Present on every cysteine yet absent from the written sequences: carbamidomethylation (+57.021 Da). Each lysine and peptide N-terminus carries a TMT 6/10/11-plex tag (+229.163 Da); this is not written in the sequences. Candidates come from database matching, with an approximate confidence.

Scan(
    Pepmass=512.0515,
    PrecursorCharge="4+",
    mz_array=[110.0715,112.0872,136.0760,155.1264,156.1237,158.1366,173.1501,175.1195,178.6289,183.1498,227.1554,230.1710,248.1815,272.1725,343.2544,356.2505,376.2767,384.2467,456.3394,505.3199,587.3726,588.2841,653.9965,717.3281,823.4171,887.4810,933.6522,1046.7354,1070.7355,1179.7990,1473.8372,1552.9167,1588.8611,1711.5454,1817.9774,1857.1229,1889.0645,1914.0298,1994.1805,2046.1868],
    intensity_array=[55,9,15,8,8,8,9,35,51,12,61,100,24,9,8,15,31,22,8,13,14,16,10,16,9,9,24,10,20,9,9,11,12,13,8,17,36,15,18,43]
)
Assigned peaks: 110.0715 [imm H] | 112.0872 [imm R-NH3] | 136.0760 [imm Y] | 175.1195 [y1] | 230.1710 [intact tag] | 272.1725 [y2] | 343.2544 [b1] | 456.3394 [b2] | 1070.7355 [b6]
Best match: LLLSKGHSCYRPR (probable)
Elemental formula: C85[13C]8H155N25[15N]2O22S
Calculated mass: 2044.1770 Da
Precursor error: -0.0 ppm
Share of listed intensity explained: 32%
Backbone bonds with an ion: 5 of 12
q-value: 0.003
Taxon: Homo sapiens
Observed mass: 2044.177 Da
Stretches of unproven order: L3-G6, H7-R11

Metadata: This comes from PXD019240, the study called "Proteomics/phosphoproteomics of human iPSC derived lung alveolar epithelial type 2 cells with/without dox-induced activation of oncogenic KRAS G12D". The sample was obtained from Homo sapiens. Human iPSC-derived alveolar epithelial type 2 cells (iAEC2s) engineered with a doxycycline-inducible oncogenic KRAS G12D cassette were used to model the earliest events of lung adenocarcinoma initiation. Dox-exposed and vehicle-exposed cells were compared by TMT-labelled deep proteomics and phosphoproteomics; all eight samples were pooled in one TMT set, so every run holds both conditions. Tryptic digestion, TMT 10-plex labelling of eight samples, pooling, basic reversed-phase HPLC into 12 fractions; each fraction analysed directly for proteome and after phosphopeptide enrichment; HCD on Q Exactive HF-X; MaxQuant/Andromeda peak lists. Conditions of this sample: strain: iPSC line with NKX2-1 GFP and SFTPC tdTomato reporters; material: iPSC-derived alveolar epithelial type 2 cells; genotype: doxycycline-inducible KRAS G12D in AAVS1; extract: whole proteome; tmt mix: doxycycline vs vehicle. Proteolysis: trypsin. Acquired on Q Exactive HF-X. These are deconvoluted peaks, so an ion of higher charge, the precursor included, can appear at its 1+ m/z.